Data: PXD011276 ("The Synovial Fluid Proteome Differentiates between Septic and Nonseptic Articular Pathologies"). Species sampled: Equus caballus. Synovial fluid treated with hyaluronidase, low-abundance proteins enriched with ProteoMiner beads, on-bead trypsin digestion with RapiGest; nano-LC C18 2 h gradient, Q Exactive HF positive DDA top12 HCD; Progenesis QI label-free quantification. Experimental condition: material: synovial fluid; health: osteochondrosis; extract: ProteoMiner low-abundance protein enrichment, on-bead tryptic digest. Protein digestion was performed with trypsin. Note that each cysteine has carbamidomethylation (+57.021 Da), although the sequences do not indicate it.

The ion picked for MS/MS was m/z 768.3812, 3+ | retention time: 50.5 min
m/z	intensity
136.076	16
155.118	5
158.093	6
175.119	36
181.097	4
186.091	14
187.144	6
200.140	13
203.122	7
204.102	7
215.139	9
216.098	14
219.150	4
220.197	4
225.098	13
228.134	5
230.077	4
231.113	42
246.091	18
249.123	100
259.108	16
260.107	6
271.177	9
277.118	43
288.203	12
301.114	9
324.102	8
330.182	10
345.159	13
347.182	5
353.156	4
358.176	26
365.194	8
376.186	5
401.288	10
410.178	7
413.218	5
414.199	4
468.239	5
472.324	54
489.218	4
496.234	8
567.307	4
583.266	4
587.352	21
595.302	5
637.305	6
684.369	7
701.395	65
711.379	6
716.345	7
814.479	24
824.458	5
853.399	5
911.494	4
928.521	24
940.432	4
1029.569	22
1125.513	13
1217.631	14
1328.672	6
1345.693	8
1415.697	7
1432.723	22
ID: EFVMNIHSQGMTNINDALLR (99%)
Modified residues: none | Mass error: +0.8 ppm | Cleavages seen: 14 of 19 | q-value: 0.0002 | From protein: Inter-alpha-trypsin inhibitor heavy chain H3 (ITIH3, F7AE68) | Protein's organism: Equus caballus | Measured neutral mass: 2302.122 Da | Residues whose order the peaks leave open: E1-F2, M4-H7, G10-M11
Matched peaks: 249.123 a2; 701.395 y6; 472.324 y4; 277.118 b2; 175.119 y1; 358.176 b3-18; 814.479 y7; 928.521 y8; 1432.723 y13; 1029.569 y9; 587.352 y5; 246.091 internal-MN; 259.108 b2-18; 216.098 internal-SQ; 1217.631 y11; 200.140 internal-NI-28; 1125.513 b10-18; 345.159 internal-VMN; 225.098 internal-HS; 288.203 y2; 401.288 y3; 271.177 y2-17; 301.114 internal-NDA; 496.234 internal-MNIH; 1345.693 y12; 365.194 internal-NIH; 684.369 y6-17; 410.178 internal-HSQG; 716.345 b6-18; 1415.697 y13-17; 158.093 y1-17; 1328.672 y12-17; 376.186 b3; 853.399 b7-18; 228.134 internal-NI; 414.199 internal-INDA; 911.494 y8-17; 940.432 b8-18; 230.077 internal-ND; 489.218 b4-18; 353.156 internal-HSQ